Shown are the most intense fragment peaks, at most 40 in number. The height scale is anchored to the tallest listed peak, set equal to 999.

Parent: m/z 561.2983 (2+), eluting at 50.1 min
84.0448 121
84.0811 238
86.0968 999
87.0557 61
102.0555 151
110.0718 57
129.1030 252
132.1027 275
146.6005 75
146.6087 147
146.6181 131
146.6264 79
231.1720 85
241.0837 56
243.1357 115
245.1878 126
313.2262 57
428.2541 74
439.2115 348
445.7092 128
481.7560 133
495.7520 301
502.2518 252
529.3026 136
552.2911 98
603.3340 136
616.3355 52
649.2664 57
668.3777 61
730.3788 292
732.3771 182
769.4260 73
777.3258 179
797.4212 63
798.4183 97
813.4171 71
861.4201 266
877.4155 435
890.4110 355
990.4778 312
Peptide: KIADTSNM[+15.9949]LL
Assignment confidence: 0.99
Not ruled out: none close
Modifications: oxidation on M8
Molecular formula: C47H84N12O17S
Calculated mass: 1120.5798 Da
Explained intensity: 50%
Bond coverage: 7 of 9
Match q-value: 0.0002
Protein's organism: Homo sapiens
Order not shown by the fragments: K1-A3
Interpreted peaks: 84.0811 = imm(K-NH3), 86.0968 = imm(L/I), 87.0557 = imm(N), 132.1027 = y1, 245.1878 = y2, 313.2262 = b3, 428.2541 = b4, 439.2115 = b8^2, 495.7520 = b9^2, 529.3026 = b5, 552.2911 = prec-H2O^2, 616.3355 = b6, 730.3788 = b7, 813.4171 = b8-CH4SO, 877.4155 = b8

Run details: Organism of origin: Homo sapiens. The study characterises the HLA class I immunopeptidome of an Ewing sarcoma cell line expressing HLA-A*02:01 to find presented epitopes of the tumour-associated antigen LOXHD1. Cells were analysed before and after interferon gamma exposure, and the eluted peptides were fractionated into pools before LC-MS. The sample: run type: fraction series; strain: SK-N-MC expressing HLA-A*02:01; material: cells; health: Ewing sarcoma; treatment: interferon gamma; dose: 100 IU/mL; time: 24 h; extract: HLA class I peptides (bb7.2 immunoprecipitation); fraction: 1. Sample preparation did not include digestion with a protease. Acquisition details: instrument Orbitrap Fusion, fragmentation HCD.